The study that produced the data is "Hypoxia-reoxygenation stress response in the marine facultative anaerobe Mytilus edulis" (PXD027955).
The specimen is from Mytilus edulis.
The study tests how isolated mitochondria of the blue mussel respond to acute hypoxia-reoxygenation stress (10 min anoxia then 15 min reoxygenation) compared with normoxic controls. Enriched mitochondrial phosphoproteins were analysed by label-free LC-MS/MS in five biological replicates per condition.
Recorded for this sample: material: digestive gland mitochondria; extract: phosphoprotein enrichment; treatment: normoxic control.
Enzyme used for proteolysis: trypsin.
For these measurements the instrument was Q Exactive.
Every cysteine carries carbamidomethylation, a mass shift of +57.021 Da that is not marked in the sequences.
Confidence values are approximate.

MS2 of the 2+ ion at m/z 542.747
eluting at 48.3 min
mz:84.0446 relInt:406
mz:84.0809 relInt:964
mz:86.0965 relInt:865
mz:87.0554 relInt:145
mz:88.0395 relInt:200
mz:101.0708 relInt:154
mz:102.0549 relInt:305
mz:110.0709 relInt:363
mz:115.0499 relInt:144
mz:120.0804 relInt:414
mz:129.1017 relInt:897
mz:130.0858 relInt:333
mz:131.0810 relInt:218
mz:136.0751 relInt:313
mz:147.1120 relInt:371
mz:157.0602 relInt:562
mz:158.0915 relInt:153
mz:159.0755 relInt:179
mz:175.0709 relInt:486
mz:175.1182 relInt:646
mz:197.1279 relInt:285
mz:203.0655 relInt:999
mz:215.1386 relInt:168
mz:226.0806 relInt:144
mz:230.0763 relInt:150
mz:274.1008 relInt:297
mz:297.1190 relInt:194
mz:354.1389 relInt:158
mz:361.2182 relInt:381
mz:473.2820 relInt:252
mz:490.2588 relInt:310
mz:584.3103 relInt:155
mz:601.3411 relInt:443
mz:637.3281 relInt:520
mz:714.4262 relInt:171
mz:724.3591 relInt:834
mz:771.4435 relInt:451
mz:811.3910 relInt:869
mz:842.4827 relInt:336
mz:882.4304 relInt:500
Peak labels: y1 +R at 175.1182, y3 +SV at 361.2182, y4 +E at 490.2588, y5 +F at 637.3281, y6 +S at 724.3591, y7 +S at 811.3910, y8 +A at 882.4304, b2 +SD at 203.0655, b3 +A at 274.1008, y1-NH3 at 158.0915, a2 at 175.0709, int. AS-CO at 131.0810, int. AS at 159.0755, imm. E-H2O at 84.0446, imm. D at 88.0395, imm. E at 102.0549, imm. F at 120.0804
Hits:
- SDASSFESVR	0.99
Modifications: none; Calculated mass: 1083.4833 Da; Bond coverage: 7 of 9; From protein: RSPRY1 (MEDL_32315, A0A8S3SE68); Location: 303-312